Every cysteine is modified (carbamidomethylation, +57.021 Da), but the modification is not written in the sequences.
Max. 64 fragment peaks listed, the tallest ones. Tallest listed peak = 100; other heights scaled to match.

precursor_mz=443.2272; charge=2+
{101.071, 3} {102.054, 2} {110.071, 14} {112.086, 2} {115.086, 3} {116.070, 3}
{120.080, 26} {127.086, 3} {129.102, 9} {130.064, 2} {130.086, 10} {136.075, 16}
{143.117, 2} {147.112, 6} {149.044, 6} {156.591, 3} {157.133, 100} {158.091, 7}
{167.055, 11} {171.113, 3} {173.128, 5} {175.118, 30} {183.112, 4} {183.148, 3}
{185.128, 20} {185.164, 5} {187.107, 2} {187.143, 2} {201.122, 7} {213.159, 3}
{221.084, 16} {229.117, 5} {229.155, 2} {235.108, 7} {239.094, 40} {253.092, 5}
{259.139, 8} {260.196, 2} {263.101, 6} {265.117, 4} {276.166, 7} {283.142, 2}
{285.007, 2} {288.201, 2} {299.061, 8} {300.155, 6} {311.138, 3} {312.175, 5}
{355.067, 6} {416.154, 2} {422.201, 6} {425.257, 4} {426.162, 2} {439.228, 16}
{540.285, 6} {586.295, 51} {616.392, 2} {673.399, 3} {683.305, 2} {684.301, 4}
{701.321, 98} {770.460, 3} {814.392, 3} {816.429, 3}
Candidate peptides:
1) ALDFYTR: 99%
Modified residues: none
Chemical formula: C41H60N10O12
Error: +0.7 ppm
Bonds covered: 5 of 6
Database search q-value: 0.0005
Measured neutral mass: 884.440 Da
Order not shown by the fragments: A1-L2
Fragment matches: 157.133 a2; 701.321 y5; 586.295 y4; 175.118 y1; 120.080 immonium F; 185.128 b2; 136.075 immonium Y; 439.228 y3; 259.139 y2-NH3; 235.108 int DF-CO; 276.166 y2; 158.091 y1-NH3; 201.122 int LD-CO; 422.201 y3-NH3; 263.101 int DF; 300.155 b3; 229.117 int LD; 265.117 int YT; 684.301 y5-NH3; 311.138 int FY; 683.305 y5-H2O; 426.162 int DFY; 112.086 immonium R-NH3; 283.142 int FY-CO

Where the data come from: Proteins were cut into peptides with trypsin. Instrument of acquisition: Q Exactive HF-X.